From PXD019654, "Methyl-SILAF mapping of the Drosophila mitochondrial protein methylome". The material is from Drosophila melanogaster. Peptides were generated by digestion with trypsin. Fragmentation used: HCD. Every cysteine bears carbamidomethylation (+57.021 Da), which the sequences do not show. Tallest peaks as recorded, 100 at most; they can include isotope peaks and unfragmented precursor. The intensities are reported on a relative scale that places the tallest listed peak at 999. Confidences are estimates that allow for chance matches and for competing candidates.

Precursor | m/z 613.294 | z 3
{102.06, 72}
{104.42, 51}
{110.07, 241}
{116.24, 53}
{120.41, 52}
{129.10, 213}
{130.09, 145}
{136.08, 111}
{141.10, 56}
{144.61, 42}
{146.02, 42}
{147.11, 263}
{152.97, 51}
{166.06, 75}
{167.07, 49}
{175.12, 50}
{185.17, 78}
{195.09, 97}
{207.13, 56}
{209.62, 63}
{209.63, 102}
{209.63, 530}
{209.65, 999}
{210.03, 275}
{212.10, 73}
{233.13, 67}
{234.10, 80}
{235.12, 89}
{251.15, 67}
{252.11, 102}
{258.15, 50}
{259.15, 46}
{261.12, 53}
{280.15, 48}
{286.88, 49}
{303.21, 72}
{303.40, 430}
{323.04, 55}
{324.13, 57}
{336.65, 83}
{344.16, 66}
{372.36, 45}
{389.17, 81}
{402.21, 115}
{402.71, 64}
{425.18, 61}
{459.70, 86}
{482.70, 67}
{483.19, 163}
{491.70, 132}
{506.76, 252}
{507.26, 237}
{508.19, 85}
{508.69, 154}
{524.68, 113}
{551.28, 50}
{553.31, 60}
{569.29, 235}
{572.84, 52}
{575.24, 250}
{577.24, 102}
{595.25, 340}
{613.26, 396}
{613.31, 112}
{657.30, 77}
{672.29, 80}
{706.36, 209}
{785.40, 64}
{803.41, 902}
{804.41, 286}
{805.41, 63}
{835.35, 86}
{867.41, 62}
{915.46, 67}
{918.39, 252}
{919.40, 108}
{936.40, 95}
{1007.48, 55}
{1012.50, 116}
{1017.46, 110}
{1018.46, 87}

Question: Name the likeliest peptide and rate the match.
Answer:
1. GGHHGEPYTVPHASTYK | high

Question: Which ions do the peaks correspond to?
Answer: y(1) 147.11, y(5) 569.29, y(6) 706.36, y(7) 803.41, y(7)++ 402.21, b(3) 252.11, b(4) 389.17, b(4)++ 195.09, b(6) 575.24, b(7) 672.29, b(7)++ 336.65, b(8) 835.35, b(9) 936.40, y(1)-H2O 129.10, y(1)-NH3 130.09, y(5)-H2O 551.28, y(7)-H2O 785.40, b(3)-H2O 234.10, b(9)-H2O 918.39, b(9)-H2O++ 459.70, b(10)-H2O 1017.46, HGE internal 324.13, PHASTY internal 657.30, imm(E) 102.06, imm(H) 110.07, imm(Y) 136.08, y(7)++ iso1 402.71, y(7) iso1 804.41, y(7) iso2 805.41, b(9)-H2O iso1 919.40, b(10)-H2O iso1 1018.46

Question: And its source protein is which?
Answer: NADH dehydrogenase [ubiquinone] 1 beta subcomplex subunit 3 (ND-B12, Q9W2E8), residues 2 to 18.